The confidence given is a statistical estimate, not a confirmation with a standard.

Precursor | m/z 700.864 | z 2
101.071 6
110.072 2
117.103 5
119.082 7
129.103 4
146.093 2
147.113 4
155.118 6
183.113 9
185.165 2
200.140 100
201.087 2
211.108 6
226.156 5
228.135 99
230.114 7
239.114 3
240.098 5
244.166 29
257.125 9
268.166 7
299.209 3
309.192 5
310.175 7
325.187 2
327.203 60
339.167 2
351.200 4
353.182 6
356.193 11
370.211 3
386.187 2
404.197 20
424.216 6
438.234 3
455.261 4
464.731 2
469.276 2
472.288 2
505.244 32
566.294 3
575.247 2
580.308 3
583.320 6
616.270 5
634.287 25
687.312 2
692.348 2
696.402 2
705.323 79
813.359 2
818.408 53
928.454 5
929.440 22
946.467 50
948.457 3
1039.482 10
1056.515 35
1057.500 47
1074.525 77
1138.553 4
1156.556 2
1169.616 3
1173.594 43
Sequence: NLVQQIAETC(cam)PK (confidence 99%)
PTMs: carbamidomethylation on C10
Calculated mass: 1399.7129 Da
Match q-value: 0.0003
Protein: Malate dehydrogenase (mdh, A0A7H8UCD5)
Position in protein: 100-111
Protein's organism: Enterobacter cloacae
Residues whose order the peaks leave open: N1-L2
Labelled peaks:
immonium Q: 101.07
y1-H2O: 129.10
y1: 147.11
a2: 200.14
int. AE: 201.09
b2-NH3: 211.11
y2-H2O: 226.16
b2: 228.14
y2: 244.17
int. QQ: 257.13
a3: 299.21
b3-H2O: 309.19
b3-NH3: 310.18
b3: 327.20
int. VQQ: 356.19
int. QQI: 370.21
y3-H2O: 386.19
y3: 404.20
b4-NH3: 438.23
b4: 455.26
y8-H2O²⁺: 464.73
int. LVQQ: 469.28
y4: 505.24
b5-NH3: 566.29
b5: 583.32
y5-H2O: 616.27
y5: 634.29
y6-H2O: 687.31
prec-NH3²⁺: 692.35
b6: 696.40
y6: 705.32
y7: 818.41
y8-H2O: 928.45
y8-NH3: 929.44
y8: 946.47
y9-H2O: 1056.52
y9-NH3: 1057.50
y9: 1074.53
y10: 1173.59

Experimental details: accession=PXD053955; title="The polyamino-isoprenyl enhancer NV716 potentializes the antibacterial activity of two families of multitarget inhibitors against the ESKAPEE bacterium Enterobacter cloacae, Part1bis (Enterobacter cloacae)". Sample: Enterobacter cloacae. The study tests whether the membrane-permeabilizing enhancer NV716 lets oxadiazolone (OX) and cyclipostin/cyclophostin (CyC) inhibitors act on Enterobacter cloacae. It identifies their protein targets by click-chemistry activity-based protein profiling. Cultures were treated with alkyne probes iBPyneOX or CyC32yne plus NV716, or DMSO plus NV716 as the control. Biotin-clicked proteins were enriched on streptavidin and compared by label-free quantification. Experimental condition: strain: ATCC 23355; material: cell lysate; extract: streptavidin enrichment of click-labelled proteins. Digested with trypsin. The mass spectrometer was Q Exactive Plus. Processing: isotope clusters collapsed and converted to charge 1; other peaks left as measured.